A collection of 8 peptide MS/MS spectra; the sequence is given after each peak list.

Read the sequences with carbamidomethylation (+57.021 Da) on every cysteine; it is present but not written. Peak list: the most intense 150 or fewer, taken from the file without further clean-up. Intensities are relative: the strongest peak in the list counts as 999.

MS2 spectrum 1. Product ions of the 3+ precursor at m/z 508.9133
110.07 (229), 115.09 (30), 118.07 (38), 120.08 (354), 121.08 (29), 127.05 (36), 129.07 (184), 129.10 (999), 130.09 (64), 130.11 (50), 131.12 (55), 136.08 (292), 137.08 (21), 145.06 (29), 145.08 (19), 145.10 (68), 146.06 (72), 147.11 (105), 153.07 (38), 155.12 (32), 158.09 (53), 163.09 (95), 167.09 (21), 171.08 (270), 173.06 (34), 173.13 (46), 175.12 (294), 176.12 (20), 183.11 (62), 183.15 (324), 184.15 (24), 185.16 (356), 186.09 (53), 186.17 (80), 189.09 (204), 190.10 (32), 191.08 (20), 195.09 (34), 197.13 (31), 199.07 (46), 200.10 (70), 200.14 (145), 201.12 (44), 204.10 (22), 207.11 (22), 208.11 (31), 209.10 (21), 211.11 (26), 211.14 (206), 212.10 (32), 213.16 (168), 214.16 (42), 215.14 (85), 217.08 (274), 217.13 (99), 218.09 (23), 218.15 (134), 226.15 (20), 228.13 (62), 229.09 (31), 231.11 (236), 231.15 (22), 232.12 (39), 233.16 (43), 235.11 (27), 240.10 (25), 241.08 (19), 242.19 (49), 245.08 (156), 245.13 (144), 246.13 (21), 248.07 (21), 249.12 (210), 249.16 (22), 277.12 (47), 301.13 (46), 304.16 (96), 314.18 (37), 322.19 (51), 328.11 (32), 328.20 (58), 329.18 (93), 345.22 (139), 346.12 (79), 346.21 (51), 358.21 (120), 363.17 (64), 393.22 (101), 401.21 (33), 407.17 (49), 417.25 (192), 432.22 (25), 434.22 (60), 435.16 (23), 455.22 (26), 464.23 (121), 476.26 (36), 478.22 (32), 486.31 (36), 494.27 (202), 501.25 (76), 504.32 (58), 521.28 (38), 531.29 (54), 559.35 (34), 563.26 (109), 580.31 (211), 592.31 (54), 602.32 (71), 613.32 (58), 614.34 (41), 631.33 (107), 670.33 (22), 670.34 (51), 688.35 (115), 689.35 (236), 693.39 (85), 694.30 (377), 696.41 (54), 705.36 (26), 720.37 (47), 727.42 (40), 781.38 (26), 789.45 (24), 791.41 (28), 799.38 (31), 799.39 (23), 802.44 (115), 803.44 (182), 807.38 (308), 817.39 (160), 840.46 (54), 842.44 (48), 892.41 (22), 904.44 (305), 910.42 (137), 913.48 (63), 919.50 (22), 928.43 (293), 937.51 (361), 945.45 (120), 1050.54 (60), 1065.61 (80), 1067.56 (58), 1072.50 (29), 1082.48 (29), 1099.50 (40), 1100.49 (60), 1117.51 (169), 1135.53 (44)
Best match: SCNLHADLLYYR
Reliability: probable, 90%
PTMs: only the fixed ones
Intensity explained: 9%
Precursor neutral mass: 1523.718 Da
Residues whose order the peaks leave open: S1-C2, N3-L4
Interpreted peaks: 110.07 is Imm-H, 136.08 is Imm-Y, 137.08 is Imm-Y M+1, 158.09 is y1-NH3, 175.12 is y1, 176.12 is y1 M+1, 248.07 is b2, 501.25 is y3, 614.34 is y4, 727.42 is y5, 842.44 is y6, 913.48 is y7, 1050.54 is y8

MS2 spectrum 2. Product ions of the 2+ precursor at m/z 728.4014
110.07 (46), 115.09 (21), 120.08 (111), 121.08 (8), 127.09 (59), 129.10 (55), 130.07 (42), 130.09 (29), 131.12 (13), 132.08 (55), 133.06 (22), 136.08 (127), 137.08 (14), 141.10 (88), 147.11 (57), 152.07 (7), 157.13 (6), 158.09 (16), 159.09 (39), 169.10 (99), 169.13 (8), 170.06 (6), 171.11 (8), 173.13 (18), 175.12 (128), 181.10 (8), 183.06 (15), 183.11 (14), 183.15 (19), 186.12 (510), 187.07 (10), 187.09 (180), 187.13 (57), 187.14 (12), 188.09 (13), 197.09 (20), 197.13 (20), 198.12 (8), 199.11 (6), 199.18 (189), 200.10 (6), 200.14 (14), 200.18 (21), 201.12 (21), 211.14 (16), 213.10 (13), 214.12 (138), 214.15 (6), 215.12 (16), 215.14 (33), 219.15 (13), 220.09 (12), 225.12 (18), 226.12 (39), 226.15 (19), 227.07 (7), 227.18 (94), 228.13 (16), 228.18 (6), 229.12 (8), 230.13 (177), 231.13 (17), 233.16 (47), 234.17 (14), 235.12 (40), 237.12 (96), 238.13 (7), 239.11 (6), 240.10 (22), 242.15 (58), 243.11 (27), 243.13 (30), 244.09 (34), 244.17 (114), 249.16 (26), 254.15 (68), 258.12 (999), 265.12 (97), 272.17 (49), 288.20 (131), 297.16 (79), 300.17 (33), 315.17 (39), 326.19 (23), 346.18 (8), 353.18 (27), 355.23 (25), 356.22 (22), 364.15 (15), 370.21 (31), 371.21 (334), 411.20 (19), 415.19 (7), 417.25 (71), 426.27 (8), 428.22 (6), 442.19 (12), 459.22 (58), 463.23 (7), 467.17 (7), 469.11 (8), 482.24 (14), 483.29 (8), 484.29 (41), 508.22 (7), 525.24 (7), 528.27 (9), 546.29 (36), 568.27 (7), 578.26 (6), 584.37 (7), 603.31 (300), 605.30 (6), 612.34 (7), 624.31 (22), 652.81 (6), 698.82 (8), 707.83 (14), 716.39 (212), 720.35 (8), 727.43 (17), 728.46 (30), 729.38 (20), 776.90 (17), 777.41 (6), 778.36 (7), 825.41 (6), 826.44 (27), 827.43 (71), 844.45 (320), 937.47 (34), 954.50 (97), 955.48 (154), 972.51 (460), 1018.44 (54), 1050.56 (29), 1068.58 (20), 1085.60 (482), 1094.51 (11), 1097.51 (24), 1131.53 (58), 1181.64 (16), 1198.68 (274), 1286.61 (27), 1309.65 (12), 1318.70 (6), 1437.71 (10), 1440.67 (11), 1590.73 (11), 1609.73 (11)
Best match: AWLLQQLGEELR
Reliability: confident, 99%
PTMs: none
Intensity explained: 59%
Precursor neutral mass: 1454.788 Da
Residues whose order the peaks leave open: A1-W2
Interpreted peaks: 158.09 is y1-NH3, 159.09 is Imm-W, 171.11 is int LG, 175.12 is y1, 187.07 is int GE, 199.18 is int LL-CO, 200.18 is int LL-CO M+1, 215.14 is int EL-CO, 225.12 is int EL-H2O, 227.18 is int LL, 228.18 is int LL M+1, 230.13 is a2, 231.13 is a2 M+1, 242.15 is int LQ, 243.13 is int EL, 258.12 is b2, 272.17 is int WL-CO, 288.20 is y2, 300.17 is int WL, 355.23 is int LLQ, 370.21 is int LQQ, 371.21 is b3, 417.25 is y3, 483.29 is int LLQQ, 484.29 is b4, 528.27 is y4-H2O, 546.29 is y4, 603.31 is y5, 612.34 is b5, 716.39 is y6, 826.44 is y7-H2O, 827.43 is y7-NH3, 844.45 is y7, 954.50 is y8-H2O, 955.48 is y8-NH3, 972.51 is y8, 1068.58 is y9-NH3, 1085.60 is y9, 1181.64 is y10-NH3, 1198.68 is y10

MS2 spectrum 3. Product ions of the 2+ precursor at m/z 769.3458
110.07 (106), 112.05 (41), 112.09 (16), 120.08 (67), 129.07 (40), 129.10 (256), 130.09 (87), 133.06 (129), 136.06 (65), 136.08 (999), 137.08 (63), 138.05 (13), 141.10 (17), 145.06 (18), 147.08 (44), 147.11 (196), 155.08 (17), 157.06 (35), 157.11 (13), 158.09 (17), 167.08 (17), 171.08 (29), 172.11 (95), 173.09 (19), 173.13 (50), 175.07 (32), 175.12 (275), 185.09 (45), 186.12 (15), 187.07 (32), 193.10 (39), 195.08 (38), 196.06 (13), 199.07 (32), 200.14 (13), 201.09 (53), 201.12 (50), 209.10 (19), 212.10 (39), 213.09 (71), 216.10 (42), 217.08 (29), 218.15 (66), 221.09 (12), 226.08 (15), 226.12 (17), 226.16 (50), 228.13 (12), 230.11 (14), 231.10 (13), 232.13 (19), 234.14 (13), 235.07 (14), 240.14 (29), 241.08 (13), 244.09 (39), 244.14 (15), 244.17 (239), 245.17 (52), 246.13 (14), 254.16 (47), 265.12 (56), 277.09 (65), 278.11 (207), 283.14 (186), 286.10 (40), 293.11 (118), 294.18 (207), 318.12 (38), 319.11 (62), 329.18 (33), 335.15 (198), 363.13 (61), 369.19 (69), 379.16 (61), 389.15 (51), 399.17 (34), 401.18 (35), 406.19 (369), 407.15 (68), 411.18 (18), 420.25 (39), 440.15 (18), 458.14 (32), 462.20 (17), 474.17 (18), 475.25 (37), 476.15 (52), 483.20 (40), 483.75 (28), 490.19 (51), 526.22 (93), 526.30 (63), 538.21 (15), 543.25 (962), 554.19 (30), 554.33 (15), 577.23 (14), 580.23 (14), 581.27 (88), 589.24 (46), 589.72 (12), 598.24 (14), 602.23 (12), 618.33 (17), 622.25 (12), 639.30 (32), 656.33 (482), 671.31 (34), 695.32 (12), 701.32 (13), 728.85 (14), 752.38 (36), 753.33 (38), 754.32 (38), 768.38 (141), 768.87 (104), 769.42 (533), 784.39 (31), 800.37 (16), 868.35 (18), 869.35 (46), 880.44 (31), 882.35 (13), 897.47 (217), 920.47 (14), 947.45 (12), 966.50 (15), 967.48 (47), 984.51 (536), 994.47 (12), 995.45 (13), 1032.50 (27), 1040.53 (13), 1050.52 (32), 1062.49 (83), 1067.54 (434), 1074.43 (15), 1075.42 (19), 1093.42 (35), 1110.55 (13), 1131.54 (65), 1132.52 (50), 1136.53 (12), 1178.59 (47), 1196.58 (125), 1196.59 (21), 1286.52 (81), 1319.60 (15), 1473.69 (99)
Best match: GGYEM(+15.99)SQLIHACR
Reliability: confident, 99%
PTMs: oxidation on M5
Intensity explained: 53%
Precursor neutral mass: 1536.677 Da
Residues whose order the peaks leave open: G1-Y3, Q7-L8
Interpreted peaks: 110.07 is Imm-H, 112.09 is Imm-R-NH3, 136.08 is Imm-Y, 137.08 is Imm-Y M+1, 157.11 is y1-H2O, 158.09 is y1-NH3, 175.12 is y1, 193.10 is int GY-CO, 209.10 is int HA, 216.10 is int SQ, 221.09 is int GY, 235.07 is int M(+15.99)S, 265.12 is int YE-CO, 277.09 is int EM(+15.99), 278.11 is b3, 293.11 is int YE, 318.12 is y2-NH3, 329.18 is int SQL, 335.15 is y2, 363.13 is int M(+15.99)SQ, 406.19 is y3, 440.15 is int YEM(+15.99), 483.75 is y8-H2O 2+, 490.19 is b5-CH4SO, 526.22 is y4-NH3, 543.25 is y4, 554.19 is b5, 577.23 is b6-CH4SO, 656.33 is y5, 752.38 is y6-NH3, 897.47 is y7, 966.50 is y8-H2O, 967.48 is y8-NH3, 984.51 is y8, 995.45 is b9, 1067.54 is y9-CH4SO, 1131.54 is y9, 1132.52 is b10, 1196.58 is y10-CH4SO

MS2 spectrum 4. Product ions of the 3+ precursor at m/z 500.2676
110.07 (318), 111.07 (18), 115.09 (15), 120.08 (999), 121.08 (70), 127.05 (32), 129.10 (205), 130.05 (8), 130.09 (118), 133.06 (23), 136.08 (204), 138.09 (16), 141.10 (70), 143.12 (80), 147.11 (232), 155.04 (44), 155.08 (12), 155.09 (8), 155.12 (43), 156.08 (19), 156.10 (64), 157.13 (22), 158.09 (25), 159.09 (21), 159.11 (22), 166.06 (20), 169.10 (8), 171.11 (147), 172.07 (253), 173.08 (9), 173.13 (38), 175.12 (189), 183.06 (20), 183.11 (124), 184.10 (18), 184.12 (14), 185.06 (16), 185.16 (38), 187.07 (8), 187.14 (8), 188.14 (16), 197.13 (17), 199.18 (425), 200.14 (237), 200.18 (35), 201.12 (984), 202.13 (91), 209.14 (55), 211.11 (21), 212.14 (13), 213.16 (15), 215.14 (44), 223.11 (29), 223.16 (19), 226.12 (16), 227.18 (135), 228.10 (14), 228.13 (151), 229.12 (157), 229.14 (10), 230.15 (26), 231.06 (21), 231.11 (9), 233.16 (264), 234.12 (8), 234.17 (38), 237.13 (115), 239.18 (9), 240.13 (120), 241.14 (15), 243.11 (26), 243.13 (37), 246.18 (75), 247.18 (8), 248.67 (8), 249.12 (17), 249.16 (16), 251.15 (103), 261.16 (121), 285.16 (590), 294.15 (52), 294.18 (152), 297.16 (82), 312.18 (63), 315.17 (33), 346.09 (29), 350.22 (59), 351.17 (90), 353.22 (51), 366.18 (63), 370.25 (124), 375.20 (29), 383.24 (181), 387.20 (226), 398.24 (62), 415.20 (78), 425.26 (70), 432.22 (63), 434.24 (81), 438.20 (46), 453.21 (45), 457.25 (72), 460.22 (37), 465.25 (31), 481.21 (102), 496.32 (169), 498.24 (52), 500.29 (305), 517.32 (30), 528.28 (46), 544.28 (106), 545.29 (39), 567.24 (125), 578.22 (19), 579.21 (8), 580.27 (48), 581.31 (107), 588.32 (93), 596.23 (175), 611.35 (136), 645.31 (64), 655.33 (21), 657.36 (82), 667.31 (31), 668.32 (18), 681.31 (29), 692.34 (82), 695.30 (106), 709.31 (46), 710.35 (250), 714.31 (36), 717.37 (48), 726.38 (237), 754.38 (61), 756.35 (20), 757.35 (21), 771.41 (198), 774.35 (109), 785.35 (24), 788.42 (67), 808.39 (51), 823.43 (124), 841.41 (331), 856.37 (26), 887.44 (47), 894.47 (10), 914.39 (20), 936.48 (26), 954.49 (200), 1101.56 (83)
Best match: LGNLFLDDDLHVK
Reliability: confident, 99%
PTMs: none
Intensity explained: 36%
Precursor neutral mass: 1497.781 Da
Residues whose order the peaks leave open: L1-G2
Interpreted peaks: 110.07 is Imm-H, 111.07 is Imm-H M+1, 120.08 is Imm-F, 121.08 is Imm-F M+1, 129.10 is y1-H2O, 130.09 is y1-NH3, 143.12 is a2, 147.11 is y1, 171.11 is b2, 246.18 is y2, 247.18 is y2 M+1, 248.67 is y4 2+, 285.16 is b3, 346.09 is int DDD, 350.22 is int LHV, 366.18 is int DLH, 370.25 is a4, 375.20 is int NLF, 383.24 is y3, 398.24 is b4, 432.22 is int GNLF, 465.25 is int DLHV, 481.21 is int DDLH, 496.32 is y4, 528.28 is b5-NH3, 611.35 is y5, 726.38 is y6, 841.41 is y7, 936.48 is y8-H2O, 954.49 is y8, 1101.56 is y9

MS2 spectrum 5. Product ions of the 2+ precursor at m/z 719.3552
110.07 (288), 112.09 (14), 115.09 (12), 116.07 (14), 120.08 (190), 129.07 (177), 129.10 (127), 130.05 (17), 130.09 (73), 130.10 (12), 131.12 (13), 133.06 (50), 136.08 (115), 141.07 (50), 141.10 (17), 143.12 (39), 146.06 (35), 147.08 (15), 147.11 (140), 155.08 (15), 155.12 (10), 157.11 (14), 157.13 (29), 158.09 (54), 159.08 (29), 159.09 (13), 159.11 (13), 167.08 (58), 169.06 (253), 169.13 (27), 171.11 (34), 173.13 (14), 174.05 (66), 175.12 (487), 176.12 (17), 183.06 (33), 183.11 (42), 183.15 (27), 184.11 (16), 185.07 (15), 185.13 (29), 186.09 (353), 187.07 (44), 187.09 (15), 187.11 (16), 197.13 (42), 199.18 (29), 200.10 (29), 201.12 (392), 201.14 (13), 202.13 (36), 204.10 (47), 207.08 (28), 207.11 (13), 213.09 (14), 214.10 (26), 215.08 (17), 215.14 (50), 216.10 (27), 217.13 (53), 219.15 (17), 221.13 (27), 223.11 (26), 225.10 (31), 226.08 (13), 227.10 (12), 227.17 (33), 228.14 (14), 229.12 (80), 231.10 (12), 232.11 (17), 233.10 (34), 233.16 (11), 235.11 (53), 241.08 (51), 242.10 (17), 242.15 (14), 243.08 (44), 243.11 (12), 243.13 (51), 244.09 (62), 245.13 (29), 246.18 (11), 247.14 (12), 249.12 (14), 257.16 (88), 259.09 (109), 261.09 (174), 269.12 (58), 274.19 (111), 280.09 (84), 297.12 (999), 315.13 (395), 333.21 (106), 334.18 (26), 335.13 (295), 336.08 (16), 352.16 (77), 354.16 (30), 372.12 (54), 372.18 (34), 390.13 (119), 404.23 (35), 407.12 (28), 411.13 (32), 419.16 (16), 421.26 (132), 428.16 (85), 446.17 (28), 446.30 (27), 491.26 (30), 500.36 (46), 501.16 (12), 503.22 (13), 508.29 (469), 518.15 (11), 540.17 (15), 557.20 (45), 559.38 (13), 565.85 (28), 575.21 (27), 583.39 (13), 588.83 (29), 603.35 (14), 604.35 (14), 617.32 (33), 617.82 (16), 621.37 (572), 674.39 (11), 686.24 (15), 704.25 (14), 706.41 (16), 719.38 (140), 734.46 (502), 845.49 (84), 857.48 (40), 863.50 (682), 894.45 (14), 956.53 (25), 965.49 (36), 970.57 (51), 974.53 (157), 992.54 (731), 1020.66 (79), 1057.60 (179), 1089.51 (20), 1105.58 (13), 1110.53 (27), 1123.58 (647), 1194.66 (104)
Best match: EGQMEEILSFVR
Reliability: confident, 99%
PTMs: none
Intensity explained: 69%
Precursor neutral mass: 1436.696 Da
Residues whose order the peaks leave open: E1-G2
Interpreted peaks: 112.09 is Imm-R-NH3, 120.08 is Imm-F, 157.11 is y1-H2O, 158.09 is y1-NH3, 159.08 is a2, 169.06 is b2-H2O, 173.13 is int LS-CO, 175.12 is y1, 176.12 is y1 M+1, 183.11 is int LS-H2O, 186.09 is int GQ, 187.07 is b2, 187.09 is int GQ M+1, 199.18 is int IL-CO, 201.12 is int LS, 202.13 is int LS M+1, 207.11 is int SF-CO, 215.14 is int EI-CO, 219.15 is int FV-CO, 227.17 is int IL, 231.10 is int EE-CO, 233.10 is int ME-CO, 235.11 is int SF, 241.08 is int EE-H2O, 243.08 is int ME-H2O, 243.13 is int EI, 247.14 is int FV, 257.16 is y2-NH3, 259.09 is int EE, 261.09 is int ME, 274.19 is y2, 297.12 is b3-H2O, 315.13 is b3, 334.18 is int SFV, 354.16 is int EEI-H2O, 372.12 is int MEE-H2O, 372.18 is int EEI, 390.13 is int MEE, 404.23 is y3-NH3, 421.26 is y3, 428.16 is b4-H2O, 446.17 is b4, 491.26 is y4-NH3, 503.22 is int MEEI, 508.29 is y4, 557.20 is b5-H2O, 575.21 is b5, 604.35 is y5-NH3, 617.32 is y10-H2O 2+, 617.82 is y10-H2O 2+ M+1, 621.37 is y5, 686.24 is b6-H2O, 704.25 is b6, 734.46 is y6, 845.49 is y7-H2O, 863.50 is y7, 974.53 is y8-H2O, 992.54 is y8, 1105.58 is y9-H2O, 1123.58 is y9

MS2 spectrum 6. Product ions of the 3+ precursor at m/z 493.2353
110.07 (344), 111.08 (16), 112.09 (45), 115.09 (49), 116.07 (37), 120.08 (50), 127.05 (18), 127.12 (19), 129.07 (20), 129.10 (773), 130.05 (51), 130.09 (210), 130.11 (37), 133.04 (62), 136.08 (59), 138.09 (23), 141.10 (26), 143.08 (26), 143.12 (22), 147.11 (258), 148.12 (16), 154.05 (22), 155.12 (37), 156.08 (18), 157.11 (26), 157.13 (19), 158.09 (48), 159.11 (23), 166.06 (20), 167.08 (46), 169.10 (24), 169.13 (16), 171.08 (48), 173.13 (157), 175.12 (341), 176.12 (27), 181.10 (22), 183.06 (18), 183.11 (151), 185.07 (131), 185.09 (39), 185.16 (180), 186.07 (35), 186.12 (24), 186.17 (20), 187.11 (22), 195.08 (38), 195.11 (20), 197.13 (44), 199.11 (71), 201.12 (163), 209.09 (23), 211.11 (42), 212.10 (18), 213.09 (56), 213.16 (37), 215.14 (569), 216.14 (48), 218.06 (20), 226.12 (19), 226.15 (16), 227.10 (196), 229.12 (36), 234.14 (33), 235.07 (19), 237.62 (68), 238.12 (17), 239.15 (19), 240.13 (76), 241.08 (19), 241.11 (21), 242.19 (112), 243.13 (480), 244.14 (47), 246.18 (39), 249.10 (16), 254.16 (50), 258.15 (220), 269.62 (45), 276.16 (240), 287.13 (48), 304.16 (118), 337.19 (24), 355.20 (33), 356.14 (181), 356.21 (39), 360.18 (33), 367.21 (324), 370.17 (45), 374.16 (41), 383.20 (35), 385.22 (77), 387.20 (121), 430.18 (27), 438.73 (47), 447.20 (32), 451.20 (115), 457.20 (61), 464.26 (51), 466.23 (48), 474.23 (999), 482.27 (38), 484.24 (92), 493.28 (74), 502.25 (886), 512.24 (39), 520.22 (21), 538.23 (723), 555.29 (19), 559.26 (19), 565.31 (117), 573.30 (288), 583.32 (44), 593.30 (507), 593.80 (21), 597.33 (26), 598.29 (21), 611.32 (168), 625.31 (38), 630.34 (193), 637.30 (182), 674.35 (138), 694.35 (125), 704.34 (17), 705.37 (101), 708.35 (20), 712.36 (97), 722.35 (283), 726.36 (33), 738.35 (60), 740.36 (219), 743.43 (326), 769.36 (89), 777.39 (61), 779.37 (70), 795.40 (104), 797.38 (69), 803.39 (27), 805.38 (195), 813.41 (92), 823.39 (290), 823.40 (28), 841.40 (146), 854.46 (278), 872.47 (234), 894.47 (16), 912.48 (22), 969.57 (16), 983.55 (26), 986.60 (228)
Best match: EVRPEETVSM(+15.99)ER
Reliability: confident, 99%
PTMs: oxidation on M10
Intensity explained: 39%
Precursor neutral mass: 1476.684 Da
Residues whose order the peaks leave open: E1-V2
Interpreted peaks: 112.09 is Imm-R-NH3, 157.11 is y1-H2O, 158.09 is y1-NH3, 175.12 is y1, 176.12 is y1 M+1, 201.12 is a2, 211.11 is b2-H2O, 229.12 is b2, 237.62 is y4-CH4SO 2+, 238.12 is y4-CH4SO 2+ M+1, 269.62 is y4 2+, 287.13 is y2-NH3, 304.16 is y2, 356.14 is int PEE, 367.21 is b3-H2O, 385.22 is b3, 387.20 is y3-CH4SO, 451.20 is y3, 464.26 is b4-H2O, 474.23 is y4-CH4SO, 482.27 is b4, 520.22 is y4-H2O, 538.23 is y4, 573.30 is y5-CH4SO, 583.32 is a5, 593.30 is b5-H2O, 611.32 is b5, 637.30 is y5, 674.35 is y6-CH4SO, 712.36 is a6, 722.35 is b6-H2O, 738.35 is y6, 740.36 is b6, 803.39 is y7-CH4SO, 813.41 is a7, 823.39 is b7-H2O, 841.40 is b7

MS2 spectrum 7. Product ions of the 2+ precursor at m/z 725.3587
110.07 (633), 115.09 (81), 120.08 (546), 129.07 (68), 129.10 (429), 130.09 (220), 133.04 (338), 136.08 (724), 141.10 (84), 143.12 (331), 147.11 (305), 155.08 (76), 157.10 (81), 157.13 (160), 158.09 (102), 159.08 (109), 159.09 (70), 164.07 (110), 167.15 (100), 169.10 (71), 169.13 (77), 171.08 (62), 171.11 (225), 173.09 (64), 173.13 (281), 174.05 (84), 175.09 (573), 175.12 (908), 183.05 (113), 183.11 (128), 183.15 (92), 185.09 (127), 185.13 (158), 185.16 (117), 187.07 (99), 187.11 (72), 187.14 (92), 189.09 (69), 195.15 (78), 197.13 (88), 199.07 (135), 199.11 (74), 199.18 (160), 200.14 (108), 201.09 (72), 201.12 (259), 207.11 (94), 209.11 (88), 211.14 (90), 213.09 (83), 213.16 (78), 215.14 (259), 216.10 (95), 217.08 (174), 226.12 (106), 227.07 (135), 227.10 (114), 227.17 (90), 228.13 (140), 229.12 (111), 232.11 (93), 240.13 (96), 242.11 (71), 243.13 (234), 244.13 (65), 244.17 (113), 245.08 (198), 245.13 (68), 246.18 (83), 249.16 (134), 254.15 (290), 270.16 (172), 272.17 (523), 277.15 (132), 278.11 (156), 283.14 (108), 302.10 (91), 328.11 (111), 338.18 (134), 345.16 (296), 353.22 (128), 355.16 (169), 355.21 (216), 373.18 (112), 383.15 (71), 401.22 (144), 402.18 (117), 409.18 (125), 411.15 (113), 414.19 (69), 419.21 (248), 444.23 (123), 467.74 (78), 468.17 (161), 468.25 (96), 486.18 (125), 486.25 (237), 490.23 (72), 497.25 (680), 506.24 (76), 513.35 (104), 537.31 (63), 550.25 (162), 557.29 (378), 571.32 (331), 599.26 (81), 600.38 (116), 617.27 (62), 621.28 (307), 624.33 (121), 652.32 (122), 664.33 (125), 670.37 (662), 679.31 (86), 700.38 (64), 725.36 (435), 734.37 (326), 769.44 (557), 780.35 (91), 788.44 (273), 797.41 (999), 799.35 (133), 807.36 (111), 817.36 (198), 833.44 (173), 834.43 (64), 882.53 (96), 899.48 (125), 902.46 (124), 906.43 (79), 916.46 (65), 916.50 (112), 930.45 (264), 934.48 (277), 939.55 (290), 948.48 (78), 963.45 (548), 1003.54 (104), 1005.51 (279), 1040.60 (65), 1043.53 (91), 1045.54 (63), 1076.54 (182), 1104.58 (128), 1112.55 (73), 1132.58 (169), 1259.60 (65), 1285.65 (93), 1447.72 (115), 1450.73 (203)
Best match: EDTTGLVLAMPM(+15.99)R
Reliability: confident, 98%
PTMs: oxidation on M12
Intensity explained: 24%
Precursor neutral mass: 1448.703 Da
Residues whose order the peaks leave open: E1-D2, G5-L6, P11-M12
Interpreted peaks: 158.09 is y1-NH3, 175.12 is y1, 217.08 is a2, 227.07 is b2-H2O, 245.08 is b2, 328.11 is b3-H2O, 355.21 is y3-CH4SO, 402.18 is y3-NH3, 419.21 is y3, 486.18 is b5-H2O, 486.25 is y4-CH4SO, 550.25 is y4, 557.29 is y5-CH4SO, 599.26 is b6-H2O, 617.27 is b6, 621.28 is y5, 652.32 is y12-NH3 2+, 670.37 is y6-CH4SO, 725.36 is parent 2+, 734.37 is y6, 769.44 is y7-CH4SO, 833.44 is y7, 939.55 is y9-CH4SO, 1003.54 is y9, 1104.58 is y10

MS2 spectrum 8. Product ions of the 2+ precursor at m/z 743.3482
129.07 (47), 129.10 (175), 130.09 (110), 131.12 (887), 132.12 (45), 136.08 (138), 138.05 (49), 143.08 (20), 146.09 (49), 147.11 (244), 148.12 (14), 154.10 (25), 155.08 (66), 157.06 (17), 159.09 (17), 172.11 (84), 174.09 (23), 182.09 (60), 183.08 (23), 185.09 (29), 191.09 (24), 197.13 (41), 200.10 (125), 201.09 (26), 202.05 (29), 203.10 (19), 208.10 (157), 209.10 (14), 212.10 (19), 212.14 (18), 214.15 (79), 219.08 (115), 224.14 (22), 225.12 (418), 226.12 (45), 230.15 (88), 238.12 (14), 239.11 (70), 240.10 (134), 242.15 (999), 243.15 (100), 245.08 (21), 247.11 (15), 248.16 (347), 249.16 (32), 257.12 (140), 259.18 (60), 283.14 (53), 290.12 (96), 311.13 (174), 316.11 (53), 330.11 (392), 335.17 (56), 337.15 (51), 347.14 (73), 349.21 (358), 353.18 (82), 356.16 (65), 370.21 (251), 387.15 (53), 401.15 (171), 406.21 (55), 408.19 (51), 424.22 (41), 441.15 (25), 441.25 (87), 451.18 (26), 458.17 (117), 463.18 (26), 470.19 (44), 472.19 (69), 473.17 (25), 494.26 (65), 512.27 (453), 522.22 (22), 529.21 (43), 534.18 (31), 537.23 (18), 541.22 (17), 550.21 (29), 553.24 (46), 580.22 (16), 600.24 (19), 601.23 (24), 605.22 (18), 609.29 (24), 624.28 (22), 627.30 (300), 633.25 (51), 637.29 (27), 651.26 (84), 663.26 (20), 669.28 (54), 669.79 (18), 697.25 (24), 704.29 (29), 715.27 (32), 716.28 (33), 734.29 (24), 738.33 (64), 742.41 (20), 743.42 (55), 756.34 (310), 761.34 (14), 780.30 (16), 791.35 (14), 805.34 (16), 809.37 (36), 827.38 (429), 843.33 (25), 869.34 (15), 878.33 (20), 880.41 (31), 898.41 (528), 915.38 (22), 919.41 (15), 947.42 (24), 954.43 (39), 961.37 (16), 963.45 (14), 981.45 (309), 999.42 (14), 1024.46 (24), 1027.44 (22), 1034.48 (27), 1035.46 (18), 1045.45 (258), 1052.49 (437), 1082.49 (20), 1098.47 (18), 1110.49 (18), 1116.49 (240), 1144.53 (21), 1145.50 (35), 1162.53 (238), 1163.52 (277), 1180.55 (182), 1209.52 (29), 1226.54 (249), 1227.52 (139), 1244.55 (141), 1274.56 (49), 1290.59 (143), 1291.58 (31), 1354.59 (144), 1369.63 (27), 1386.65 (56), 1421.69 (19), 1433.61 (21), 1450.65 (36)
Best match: LQQAM(+15.99)AAEDYTTK
Reliability: confident, 99%
PTMs: oxidation on M5
Intensity explained: 62%
Precursor neutral mass: 1484.682 Da
Residues whose order the peaks leave open: L1-Q2
Interpreted peaks: 129.10 is y1-H2O, 130.09 is y1-NH3, 136.08 is Imm-Y, 143.08 is int AA, 147.11 is y1, 148.12 is y1 M+1, 172.11 is int QA-CO, 183.08 is int AE-H2O, 185.09 is int TT-H2O, 191.09 is int AM(+15.99)-CO, 200.10 is int QA, 201.09 is int AE, 203.10 is int TT, 214.15 is a2, 219.08 is int AM(+15.99), 224.14 is b2-H2O, 225.12 is b2-NH3, 226.12 is b2-NH3 M+1, 230.15 is y2-H2O, 242.15 is b2, 243.15 is b2 M+1, 245.08 is int ED, 248.16 is y2, 249.16 is y2 M+1, 257.12 is int QQ, 290.12 is int AM(+15.99)A, 316.11 is int AED, 347.14 is int QAM(+15.99), 349.21 is y3, 353.18 is b3-NH3, 370.21 is b3, 387.15 is int AAED, 424.22 is b4-NH3, 441.25 is b4, 494.26 is y4-H2O, 512.27 is y4, 609.29 is y5-H2O, 627.30 is y5, 738.33 is y6-H2O, 756.34 is y6, 809.37 is y7-H2O, 827.38 is y7, 880.41 is y8-H2O, 898.41 is y8, 981.45 is y9-CH4SO, 1027.44 is y9-H2O, 1045.45 is y9, 1052.49 is y10-CH4SO, 1098.47 is y10-H2O, 1116.49 is y10, 1180.55 is y11-CH4SO, 1226.54 is y11-H2O, 1227.52 is y11-NH3, 1244.55 is y11, 1354.59 is y12-H2O

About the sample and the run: The study's record names Spodoptera frugiperda and Trichoplusia ni. enzyme=trypsin. Fragment m/z values are singly charged equivalents where a charge could be assigned, and as recorded otherwise.